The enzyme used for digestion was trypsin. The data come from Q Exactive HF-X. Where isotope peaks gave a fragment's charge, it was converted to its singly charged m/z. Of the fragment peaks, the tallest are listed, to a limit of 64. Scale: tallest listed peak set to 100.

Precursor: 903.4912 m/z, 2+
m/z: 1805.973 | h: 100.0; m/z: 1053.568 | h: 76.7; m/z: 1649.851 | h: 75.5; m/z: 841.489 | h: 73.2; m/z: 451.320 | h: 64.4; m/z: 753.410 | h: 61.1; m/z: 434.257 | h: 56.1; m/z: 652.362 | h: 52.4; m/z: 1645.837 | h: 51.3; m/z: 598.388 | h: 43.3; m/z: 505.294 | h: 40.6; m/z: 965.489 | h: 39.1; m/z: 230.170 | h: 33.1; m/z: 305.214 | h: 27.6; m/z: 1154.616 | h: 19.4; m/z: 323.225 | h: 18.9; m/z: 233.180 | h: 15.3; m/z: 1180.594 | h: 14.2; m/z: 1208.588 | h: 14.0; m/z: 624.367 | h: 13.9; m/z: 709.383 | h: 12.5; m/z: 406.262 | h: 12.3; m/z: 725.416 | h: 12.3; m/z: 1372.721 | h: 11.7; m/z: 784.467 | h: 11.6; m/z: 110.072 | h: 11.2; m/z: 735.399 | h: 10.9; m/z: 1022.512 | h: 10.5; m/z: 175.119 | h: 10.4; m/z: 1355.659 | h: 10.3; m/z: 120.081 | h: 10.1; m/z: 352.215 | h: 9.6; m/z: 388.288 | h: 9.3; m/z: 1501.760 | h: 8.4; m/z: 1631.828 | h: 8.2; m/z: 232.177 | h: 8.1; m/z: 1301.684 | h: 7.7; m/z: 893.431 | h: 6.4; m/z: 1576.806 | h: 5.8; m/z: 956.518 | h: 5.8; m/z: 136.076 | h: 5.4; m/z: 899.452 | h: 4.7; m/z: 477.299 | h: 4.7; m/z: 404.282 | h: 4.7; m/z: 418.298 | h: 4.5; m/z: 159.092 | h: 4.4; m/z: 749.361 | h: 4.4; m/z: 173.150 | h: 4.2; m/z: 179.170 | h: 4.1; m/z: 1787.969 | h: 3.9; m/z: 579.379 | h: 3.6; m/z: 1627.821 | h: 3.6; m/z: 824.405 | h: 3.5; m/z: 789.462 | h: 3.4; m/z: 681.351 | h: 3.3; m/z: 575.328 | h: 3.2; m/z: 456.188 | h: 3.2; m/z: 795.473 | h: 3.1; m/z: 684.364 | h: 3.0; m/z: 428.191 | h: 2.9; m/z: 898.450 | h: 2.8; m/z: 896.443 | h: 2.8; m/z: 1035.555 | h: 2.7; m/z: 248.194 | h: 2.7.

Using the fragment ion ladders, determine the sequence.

The precursor m/z of 903.4912 at charge 2+ translates to a neutral mass of 1804.968 Da.

Beginning at water plus a proton (19.018), read the y ions from the C-terminus:
y1 451.320: +432.302 = K(+304.21)
y2 598.388: +147.068 = F
y3 784.467: +186.079 = W
y4 841.489: +57.022 = G
y5 956.518: +115.029 = D
y6 1053.568: +97.050 = P
y7 1154.616: +101.048 = T
y8 1301.684: +147.068 = F
y9 1372.721: +71.037 = A
Difference between MH+ and the last y ion: 433.25 = E with the terminal +304.21

Reading from the N-terminal end, the b series starts at a proton (1.007):
b1 434.257: +433.250 = E with the terminal +304.21
b2 505.294: +71.037 = A
b3 652.362: +147.068 = F
b4 753.410: +101.048 = T
b6 965.489: +212.079 = tentatively D + P, order unknown
b7 1022.512: +57.023 = G
b8 1208.588: +186.076 = W
b9 1355.659: +147.071 = F
Remainder from the last b ion to MH+ minus water: 432.31 = K(+304.21)

We match the spectrum to [TMTpro]-EAFTPDGWFK[TMTpro], calculated mass 1804.965 Da.

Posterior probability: 99%
Annotation: 1805.973: p; 1053.568: y6; 841.489: y4; 451.320: y1; 753.410: b4; 434.257: b1; 652.362: b3; 598.388: y2; 505.294: b2; 965.489: b6; 305.214: cleaved tag; 1154.616: y7; 1180.594: a8; 1208.588: b8; 624.367: a3; 406.262: a1; 725.416: a4; 1372.721: y9; 784.467: y3; 735.399: b4-18; 1022.512: b7; 1355.659: b9; 120.081: immonium F; 1301.684: y8; 956.518: y5; 477.299: a2; 159.092: immonium W; 456.188: PDGW internal; 1035.555: y6-18